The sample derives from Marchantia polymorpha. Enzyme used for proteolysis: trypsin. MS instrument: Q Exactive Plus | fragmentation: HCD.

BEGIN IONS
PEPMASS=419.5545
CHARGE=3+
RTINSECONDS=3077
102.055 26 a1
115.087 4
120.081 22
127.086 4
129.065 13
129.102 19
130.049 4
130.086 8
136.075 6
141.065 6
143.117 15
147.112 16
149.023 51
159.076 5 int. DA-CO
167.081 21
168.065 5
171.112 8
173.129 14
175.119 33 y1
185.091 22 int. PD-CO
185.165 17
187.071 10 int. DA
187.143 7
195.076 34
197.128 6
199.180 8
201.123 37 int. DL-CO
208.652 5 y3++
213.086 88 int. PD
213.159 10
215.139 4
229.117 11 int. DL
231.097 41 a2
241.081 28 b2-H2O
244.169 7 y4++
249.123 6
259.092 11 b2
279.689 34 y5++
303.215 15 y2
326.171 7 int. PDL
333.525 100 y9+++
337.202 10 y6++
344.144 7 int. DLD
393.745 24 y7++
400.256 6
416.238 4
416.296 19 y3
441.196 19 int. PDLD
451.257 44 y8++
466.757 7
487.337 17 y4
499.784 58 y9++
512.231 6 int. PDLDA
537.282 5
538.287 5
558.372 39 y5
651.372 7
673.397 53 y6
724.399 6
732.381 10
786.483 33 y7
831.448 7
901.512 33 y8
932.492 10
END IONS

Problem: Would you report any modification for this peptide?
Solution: None.

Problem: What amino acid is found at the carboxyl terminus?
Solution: Arginine, R.

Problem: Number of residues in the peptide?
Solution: Number of residues: 11.

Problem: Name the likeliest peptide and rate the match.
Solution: EEPDLDAALKR (very high, 99%)